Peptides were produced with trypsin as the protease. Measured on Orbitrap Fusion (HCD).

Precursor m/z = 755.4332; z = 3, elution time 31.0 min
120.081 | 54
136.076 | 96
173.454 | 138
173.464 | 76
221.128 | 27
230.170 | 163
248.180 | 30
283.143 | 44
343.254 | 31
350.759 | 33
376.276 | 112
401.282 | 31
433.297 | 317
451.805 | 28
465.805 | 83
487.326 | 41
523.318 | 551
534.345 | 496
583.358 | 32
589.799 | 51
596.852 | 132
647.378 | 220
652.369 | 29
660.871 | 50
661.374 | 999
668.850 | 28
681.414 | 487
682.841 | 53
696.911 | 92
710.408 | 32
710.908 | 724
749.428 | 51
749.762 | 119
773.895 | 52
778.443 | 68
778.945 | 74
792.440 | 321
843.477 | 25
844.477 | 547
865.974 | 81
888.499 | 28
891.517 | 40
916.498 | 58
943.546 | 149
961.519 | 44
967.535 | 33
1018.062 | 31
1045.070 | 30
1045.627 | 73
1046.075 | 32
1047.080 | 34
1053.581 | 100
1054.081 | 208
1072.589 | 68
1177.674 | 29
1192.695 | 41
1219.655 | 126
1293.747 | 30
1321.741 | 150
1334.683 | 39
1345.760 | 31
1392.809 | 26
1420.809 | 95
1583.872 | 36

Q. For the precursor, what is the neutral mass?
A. 2263.278 Da, obtained as 3 × (m/z − 1.00728).

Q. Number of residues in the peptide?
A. Residue count: 13.

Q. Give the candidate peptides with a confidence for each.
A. [TMT6plex]-LK[TMT6plex]TEDFEVYFTGK[TMT6plex] (0.99)

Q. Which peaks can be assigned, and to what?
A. b7++ (661.374), b8++ (710.908), b5++ (523.318), y5 (844.477), y3 (534.345), y4 (681.414), b9++ (792.440), y2 (433.297), whole tag (230.170), b7 (1321.741), y6 (943.546), b6++ (596.852), y8 (1219.655), p-NH3+++ (749.762), y1 (376.276), Imm-Y (136.076), b8 (1420.809), b4++ (465.805), b10++ (865.974), b5 (1045.627), y7 (1072.589), b11++ (916.498), Imm-F (120.081), p-H2O+++ (749.428), y12++ (961.519), b6 (1192.695), y9 (1334.683), b9 (1583.872), b2++ (350.759), b1 (343.254), b3++ (401.282), a7 (1293.747), b7-H2O++ (652.369), a8 (1392.809)

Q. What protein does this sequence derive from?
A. Cilia- and flagella-associated protein 299 (CFAP299, Q6V702), residues 136 to 148.

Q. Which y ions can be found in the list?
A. y1, y2, y3, y4, y5, y6, y7, y8, y9 and y12.

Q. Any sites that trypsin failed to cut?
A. Yes: after K2 (1 in all).

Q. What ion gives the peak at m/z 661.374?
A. mz=661.374; ion=b7++; description=the first 7 residues (LKTEDFE), charge 2+